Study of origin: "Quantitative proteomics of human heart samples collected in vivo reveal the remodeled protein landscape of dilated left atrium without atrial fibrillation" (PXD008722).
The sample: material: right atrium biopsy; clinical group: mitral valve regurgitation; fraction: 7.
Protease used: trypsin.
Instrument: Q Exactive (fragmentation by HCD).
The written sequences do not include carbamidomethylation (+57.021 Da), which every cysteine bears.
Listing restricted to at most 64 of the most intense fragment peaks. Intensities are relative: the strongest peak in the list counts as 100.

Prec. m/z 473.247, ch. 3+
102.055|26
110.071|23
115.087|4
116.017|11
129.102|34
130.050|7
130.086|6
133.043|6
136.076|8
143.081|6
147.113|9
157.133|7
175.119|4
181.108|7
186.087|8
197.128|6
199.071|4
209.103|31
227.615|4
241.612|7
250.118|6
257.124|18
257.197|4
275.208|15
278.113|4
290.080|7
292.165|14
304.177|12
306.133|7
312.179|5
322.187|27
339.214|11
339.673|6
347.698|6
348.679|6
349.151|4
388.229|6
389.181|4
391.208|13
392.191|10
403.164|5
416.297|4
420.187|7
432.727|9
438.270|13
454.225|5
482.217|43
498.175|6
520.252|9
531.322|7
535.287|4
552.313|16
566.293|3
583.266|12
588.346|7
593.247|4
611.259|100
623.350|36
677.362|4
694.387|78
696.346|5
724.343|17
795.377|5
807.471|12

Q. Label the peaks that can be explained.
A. 147.113 [y1 +K], 275.208 [y2 +K], 438.270 [y3 +Y], 552.313 [y4 +N], 623.350 [y5 +A], 312.179 [y5++], 694.387 [y6 +A], 347.698 [y6++], 807.471 [y7 +I], 209.103 [b2 +HA], 322.187 [b3 +I], 482.217 [b4 +C], 241.612 [b4++], 611.259 [b5 +E], 306.133 [b5++], 724.343 [b6 +I], 795.377 [b7 +A], 129.102 [y1-H2O], 130.086 [y1-NH3], 257.197 [y2-H2O], 535.287 [y4-NH3], 677.362 [y6-NH3], 304.177 [b3-H2O], 593.247 [b5-H2O], 181.108 [a2], 454.225 [a4], 583.266 [a5], 696.346 [a6], 115.087 [AA-CO internal], 143.081 [AA internal], 186.087 [AN internal], 250.118 [NY-CO internal], 257.124 [AAN internal], 278.113 [NY internal], 290.080 [CE internal], 292.165 [YK internal], 349.151 [ANY internal], 403.164 [ICE internal], 420.187 [AANY internal], 102.055 [immonium E], 110.071 [immonium H], 133.043 [immonium C(cam)], 136.076 [immonium Y]

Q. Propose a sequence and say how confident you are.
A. HAICEIAANYKK
Estimated probability: 99%